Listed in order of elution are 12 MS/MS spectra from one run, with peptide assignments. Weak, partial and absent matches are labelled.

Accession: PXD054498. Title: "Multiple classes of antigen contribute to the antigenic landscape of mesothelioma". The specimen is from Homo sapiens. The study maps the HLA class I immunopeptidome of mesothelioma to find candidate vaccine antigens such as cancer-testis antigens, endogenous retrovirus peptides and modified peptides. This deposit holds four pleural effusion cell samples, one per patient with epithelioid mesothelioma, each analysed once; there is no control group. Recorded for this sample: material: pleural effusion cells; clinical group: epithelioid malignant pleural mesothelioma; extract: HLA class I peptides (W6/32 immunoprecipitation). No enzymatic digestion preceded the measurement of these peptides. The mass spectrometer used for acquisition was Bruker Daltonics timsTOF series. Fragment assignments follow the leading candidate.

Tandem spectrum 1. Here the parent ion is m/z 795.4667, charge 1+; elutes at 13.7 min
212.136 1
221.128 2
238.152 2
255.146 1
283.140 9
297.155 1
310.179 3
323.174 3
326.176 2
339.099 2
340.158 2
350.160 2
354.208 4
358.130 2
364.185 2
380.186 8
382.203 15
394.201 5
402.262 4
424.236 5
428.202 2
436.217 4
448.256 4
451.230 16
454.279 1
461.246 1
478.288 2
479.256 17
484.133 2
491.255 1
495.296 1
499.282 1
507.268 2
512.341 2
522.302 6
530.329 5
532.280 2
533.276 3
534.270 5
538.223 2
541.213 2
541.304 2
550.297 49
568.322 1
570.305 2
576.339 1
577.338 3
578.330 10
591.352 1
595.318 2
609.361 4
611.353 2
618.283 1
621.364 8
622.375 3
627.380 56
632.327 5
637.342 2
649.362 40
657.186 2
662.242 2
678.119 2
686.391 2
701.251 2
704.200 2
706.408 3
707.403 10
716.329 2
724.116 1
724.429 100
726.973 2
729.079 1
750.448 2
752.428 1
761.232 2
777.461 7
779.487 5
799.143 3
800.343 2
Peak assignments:
y4	402.262
y5	530.329
y6	627.380
y7	724.429
b4	394.201
b5	451.230
b6	550.297
b7	649.362
y7-NH3	707.403
b6-H2O	532.280
b6-NH3	533.276
b7-NH3	632.327
a3	238.152
a6	522.302
a7	621.364
prec-H2O	777.461
int PQG	283.140
int PPQ	323.174
int PPQG	380.186
int PQGV	382.203
int PPQGV	479.256
int PPQGVV	578.330
a7 13C	622.375
ID: APPQGVVK (95%)
Share of listed intensity explained: 77%
Bond coverage: 7 of 7

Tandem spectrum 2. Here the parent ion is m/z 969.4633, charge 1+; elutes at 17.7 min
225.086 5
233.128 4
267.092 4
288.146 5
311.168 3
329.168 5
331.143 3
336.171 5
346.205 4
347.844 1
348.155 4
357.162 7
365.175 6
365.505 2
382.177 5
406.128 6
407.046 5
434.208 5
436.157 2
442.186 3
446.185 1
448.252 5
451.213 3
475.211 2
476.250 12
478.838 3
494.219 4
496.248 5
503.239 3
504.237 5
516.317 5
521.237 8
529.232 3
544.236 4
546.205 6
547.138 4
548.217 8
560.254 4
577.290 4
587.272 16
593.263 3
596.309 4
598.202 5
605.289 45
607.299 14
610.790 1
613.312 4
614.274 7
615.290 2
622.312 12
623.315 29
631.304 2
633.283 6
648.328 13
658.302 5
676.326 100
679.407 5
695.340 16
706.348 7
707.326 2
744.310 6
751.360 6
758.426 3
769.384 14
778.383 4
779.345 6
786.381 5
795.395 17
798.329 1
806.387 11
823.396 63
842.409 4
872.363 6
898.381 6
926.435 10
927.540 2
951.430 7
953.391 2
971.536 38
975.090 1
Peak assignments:
y3	365.175
y4	494.219
y5	622.312
y6	769.384
b3	348.155
b4	476.250
b5	605.289
b6	676.326
b7	823.396
y6-H2O	751.360
b5-H2O	587.272
b6-H2O	658.302
b7-NH3	806.387
a4	448.252
a5	577.290
a6	648.328
a7	795.395
prec-H2O	951.430
ID: AEFKEAFQ (95%)
Share of listed intensity explained: 50%
Bond coverage: 6 of 7

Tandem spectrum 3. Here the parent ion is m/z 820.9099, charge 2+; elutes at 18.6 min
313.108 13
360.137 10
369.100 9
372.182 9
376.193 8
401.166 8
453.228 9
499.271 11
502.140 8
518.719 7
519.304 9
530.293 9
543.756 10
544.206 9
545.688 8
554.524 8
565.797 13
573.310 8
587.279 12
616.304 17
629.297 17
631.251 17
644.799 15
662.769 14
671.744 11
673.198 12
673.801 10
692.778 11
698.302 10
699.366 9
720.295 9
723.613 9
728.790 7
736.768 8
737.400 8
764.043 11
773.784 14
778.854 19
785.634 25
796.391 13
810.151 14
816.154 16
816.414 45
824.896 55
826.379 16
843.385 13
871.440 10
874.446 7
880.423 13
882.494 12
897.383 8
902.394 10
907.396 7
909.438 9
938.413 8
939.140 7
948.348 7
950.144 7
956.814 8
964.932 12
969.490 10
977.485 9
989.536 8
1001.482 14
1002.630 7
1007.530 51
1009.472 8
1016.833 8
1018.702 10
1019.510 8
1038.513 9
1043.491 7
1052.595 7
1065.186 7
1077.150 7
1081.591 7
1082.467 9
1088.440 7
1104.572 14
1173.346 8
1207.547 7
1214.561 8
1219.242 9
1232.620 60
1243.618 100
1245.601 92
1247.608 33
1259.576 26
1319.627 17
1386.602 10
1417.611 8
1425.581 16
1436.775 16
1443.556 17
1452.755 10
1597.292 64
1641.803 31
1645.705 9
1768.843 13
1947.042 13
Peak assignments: none
ID: none found

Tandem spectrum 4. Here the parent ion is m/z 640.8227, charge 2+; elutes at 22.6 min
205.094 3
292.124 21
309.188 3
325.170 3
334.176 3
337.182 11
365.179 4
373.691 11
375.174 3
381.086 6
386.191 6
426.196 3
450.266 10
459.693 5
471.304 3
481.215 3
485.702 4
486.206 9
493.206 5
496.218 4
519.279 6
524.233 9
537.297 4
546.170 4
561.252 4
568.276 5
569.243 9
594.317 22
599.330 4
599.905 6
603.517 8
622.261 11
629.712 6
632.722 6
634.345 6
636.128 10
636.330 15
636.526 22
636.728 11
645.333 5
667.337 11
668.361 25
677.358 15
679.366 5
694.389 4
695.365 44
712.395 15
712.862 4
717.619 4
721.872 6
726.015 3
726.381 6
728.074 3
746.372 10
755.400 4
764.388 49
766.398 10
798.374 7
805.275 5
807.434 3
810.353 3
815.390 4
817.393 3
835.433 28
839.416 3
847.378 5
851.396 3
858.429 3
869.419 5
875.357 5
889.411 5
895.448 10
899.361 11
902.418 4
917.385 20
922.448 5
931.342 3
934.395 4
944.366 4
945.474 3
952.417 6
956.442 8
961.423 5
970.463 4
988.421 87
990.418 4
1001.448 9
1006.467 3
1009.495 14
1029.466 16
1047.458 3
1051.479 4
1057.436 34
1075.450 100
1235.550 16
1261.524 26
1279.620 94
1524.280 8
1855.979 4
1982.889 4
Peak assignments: none
ID: unassigned

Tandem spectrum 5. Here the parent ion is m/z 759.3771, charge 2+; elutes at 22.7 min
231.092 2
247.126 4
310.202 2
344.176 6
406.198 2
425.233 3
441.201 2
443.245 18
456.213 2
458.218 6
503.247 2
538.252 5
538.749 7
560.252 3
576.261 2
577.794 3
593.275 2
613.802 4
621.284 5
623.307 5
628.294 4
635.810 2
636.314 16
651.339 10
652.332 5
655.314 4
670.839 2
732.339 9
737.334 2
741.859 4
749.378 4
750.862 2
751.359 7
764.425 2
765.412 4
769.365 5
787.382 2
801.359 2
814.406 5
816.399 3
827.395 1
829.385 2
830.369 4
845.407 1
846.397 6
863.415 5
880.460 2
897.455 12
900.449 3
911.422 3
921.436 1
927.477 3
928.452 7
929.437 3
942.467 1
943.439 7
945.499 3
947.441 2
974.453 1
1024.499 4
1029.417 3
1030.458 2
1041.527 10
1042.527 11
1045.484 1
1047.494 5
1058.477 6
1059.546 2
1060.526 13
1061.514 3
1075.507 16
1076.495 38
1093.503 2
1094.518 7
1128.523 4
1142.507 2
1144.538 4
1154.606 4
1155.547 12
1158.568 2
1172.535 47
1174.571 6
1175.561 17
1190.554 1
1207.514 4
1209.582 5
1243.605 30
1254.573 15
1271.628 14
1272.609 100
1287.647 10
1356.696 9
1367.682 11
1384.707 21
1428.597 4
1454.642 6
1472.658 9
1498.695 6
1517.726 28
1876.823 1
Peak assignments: none
ID: no confident match

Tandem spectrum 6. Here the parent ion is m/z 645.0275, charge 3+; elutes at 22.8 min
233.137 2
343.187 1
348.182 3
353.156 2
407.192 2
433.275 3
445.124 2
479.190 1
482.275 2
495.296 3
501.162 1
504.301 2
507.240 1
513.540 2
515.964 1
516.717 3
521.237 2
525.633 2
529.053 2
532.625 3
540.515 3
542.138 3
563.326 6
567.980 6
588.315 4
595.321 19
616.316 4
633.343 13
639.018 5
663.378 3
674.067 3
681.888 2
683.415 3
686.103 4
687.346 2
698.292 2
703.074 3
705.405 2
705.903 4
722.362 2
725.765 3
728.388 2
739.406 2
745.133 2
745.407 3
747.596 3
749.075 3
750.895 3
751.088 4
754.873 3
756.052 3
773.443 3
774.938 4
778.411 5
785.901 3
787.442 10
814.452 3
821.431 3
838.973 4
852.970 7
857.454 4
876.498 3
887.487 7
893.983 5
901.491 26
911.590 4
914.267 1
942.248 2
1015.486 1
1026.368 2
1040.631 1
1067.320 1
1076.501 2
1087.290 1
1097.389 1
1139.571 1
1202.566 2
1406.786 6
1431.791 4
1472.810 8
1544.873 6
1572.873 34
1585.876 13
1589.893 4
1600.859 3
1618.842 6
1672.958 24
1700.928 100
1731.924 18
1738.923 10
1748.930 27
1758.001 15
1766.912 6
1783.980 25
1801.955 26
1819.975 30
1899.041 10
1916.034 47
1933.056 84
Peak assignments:
y12^2	687.346
y13	1472.810
y14	1585.876
y15	1748.930
y16	1819.975
b3	348.182
b7	773.443
b13^2	705.405
b14	1572.873
b15	1700.928
b16	1801.955
b16^2	901.491
y3-H2O	343.187
y4-NH3	507.240
y9-NH3	1015.486
y13-NH3^2	728.388
y15-NH3	1731.924
b9-NH3	1040.631
b14-NH3^2	778.411
b16-H2O	1783.980
a14	1544.873
prec-H2O^3	639.018
prec	1933.056
int SHAG	353.156
ID: IAYLVGRKRSHAGYQTI (85%)
Share of listed intensity explained: 54%
Bond coverage: 10 of 16

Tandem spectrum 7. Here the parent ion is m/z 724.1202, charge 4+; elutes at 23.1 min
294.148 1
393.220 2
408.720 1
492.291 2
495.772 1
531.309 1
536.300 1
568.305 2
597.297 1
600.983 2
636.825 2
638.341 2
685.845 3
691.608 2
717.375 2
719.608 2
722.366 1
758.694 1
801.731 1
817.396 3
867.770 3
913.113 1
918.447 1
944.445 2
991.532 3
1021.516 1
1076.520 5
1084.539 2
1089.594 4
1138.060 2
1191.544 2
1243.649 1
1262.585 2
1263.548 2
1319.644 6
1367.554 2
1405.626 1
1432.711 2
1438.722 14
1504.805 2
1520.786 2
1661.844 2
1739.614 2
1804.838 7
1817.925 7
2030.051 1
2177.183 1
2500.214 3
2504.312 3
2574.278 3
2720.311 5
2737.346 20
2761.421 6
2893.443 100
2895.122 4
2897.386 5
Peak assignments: none
ID: no confident match

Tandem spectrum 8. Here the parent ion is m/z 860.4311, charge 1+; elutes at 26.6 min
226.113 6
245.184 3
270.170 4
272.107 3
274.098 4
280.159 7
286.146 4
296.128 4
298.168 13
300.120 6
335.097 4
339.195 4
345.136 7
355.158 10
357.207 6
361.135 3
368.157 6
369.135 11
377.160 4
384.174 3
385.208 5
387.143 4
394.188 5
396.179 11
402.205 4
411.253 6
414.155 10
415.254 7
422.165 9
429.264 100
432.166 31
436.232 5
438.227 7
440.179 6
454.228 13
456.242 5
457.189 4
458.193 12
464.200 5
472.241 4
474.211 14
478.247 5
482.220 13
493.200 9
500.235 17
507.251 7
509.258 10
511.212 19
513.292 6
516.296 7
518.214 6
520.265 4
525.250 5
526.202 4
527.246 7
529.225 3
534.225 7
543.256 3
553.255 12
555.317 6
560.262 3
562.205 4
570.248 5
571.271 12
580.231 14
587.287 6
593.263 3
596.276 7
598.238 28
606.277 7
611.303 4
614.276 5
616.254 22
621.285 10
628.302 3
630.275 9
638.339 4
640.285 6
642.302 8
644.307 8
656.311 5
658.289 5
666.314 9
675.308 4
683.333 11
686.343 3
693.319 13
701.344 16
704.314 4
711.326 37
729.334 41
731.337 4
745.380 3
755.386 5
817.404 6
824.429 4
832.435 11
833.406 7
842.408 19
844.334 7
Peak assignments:
y2	245.184
y4	429.264
y5	516.296
b4	345.136
b5	432.166
b6	529.225
b7	616.254
b8	729.334
y4-H2O	411.253
y8-H2O	755.386
b5-H2O	414.155
b6-H2O	511.212
b7-H2O	598.238
b8-H2O	711.326
a8	701.344
prec-H2O	842.408
int ADS	274.098
int PSI-H2O	280.159
int PSI	298.168
int DSP	300.120
int SPSI	385.208
int DSPS	387.143
ID: SAADSPSIL (95%)
Share of listed intensity explained: 43%
Bond coverage: 5 of 8

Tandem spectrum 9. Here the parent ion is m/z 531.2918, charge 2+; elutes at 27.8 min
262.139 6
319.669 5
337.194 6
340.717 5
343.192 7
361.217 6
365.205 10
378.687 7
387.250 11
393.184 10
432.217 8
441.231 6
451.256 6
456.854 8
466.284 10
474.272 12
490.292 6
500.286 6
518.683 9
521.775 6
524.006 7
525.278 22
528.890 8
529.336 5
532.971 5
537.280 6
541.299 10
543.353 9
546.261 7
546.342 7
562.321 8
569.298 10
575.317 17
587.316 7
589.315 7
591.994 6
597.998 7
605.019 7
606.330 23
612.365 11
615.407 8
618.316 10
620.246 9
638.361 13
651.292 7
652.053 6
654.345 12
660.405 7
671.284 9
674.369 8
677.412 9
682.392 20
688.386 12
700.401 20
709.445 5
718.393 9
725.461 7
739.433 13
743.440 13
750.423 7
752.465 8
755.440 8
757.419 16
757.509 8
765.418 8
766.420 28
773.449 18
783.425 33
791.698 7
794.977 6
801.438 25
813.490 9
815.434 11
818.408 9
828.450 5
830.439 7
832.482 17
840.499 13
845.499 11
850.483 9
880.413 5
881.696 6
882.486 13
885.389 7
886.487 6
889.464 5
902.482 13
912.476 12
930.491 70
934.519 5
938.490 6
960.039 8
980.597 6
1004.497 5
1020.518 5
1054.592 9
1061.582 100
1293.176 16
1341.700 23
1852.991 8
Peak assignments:
y5	562.321
y6	718.393
b4	500.286
b5	587.316
b6	700.401
b7	801.438
b8	930.491
y7-H2O	813.490
b5-H2O	569.298
b6-H2O	682.392
b7-H2O	783.425
b8-H2O	912.476
a7	773.449
prec	1061.582
ID: ETIRSITEI (95%)
Share of listed intensity explained: 31%
Bond coverage: 6 of 8

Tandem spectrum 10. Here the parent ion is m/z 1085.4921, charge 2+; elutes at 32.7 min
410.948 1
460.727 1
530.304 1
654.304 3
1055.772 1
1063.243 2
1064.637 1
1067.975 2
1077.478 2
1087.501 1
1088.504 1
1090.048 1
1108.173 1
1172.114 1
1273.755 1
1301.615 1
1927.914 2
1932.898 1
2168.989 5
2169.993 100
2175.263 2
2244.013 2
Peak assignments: none
ID: not identified

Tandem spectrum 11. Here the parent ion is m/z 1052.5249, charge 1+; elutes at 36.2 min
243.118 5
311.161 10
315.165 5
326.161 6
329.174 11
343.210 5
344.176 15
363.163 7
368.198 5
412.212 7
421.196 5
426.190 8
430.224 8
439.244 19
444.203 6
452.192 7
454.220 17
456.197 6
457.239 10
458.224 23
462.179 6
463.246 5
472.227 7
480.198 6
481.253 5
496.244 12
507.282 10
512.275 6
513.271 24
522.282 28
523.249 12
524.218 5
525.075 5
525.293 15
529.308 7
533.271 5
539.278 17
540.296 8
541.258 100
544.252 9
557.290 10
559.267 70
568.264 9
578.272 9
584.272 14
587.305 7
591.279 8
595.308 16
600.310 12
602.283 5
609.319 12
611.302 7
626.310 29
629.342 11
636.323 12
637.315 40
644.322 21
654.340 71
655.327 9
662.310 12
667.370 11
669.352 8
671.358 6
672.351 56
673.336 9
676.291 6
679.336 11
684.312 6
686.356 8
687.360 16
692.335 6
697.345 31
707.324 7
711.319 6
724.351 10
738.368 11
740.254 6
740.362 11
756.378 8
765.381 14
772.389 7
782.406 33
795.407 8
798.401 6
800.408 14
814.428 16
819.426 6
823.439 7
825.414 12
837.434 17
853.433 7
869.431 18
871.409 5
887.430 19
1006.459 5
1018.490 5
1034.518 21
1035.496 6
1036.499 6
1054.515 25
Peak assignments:
y5	595.308
y6	724.351
y7	837.434
b3	329.174
b4	458.224
b5	559.267
b6	672.351
b7	800.408
b8	887.430
y3-H2O	363.163
y5-NH3	578.272
y6-NH3	707.324
y7-H2O	819.426
b5-H2O	541.258
b6-H2O	654.340
b6-NH3	655.327
b7-H2O	782.406
b8-H2O	869.431
a4	430.224
prec-H2O	1034.518
prec-NH3	1035.496
int TIE	344.176
prec-NH3 13C	1036.499
ID: NTIETLQSF (98%)
Share of listed intensity explained: 41%
Bond coverage: 7 of 8

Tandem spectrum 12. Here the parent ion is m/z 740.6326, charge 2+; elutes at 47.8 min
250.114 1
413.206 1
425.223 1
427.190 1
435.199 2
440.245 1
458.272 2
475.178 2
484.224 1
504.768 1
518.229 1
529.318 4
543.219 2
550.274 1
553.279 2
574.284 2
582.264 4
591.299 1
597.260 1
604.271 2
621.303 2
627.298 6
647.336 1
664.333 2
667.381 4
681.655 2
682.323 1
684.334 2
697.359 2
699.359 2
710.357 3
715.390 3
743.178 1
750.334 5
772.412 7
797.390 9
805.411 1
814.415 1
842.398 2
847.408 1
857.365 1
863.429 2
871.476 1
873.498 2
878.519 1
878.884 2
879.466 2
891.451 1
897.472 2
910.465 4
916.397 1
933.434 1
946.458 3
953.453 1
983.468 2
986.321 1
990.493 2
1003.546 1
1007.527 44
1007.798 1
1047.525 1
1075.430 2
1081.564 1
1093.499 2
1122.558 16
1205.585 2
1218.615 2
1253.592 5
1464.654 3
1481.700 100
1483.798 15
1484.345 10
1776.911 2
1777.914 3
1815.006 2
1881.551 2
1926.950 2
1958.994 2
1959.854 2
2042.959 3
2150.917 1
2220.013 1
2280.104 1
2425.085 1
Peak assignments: none
ID: unidentified